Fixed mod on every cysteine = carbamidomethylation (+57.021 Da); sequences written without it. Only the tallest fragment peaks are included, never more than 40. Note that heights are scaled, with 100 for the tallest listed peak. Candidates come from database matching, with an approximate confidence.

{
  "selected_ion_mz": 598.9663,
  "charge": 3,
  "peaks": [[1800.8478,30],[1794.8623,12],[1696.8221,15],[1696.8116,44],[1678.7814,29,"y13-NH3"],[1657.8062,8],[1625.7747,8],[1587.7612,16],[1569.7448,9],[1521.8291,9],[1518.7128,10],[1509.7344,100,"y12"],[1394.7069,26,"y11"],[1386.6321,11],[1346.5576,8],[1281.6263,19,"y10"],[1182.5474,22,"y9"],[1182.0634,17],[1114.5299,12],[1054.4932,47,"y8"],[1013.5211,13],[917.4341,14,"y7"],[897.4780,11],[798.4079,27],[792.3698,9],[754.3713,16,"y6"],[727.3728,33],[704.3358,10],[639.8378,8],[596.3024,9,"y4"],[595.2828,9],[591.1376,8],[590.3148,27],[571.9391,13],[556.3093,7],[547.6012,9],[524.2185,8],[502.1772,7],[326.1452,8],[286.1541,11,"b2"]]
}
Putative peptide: VWDIVQHYGTHHFR
Estimated confidence: 99%
Lower-ranked matches: none found
Mods: none
Elemental formula: C84H115N25O20
Calculated monoisotopic mass: 1793.8750 Da
Mass error: +1.1 ppm
Explained intensity: 41%
Backbone bonds with an ion: 8 of 13
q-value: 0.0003
Protein's organism: Mus musculus
Measured neutral mass: 1793.877 Da
Order not shown by the fragments: V1-W2, G9-T10, H11-R14

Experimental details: The sample was prepared from Mus musculus. Proteolytic enzyme: trypsin. The measurements were made on timsTOF Pro. Multiply charged fragments may be listed at their singly charged m/z, since the data were charge-deconvoluted.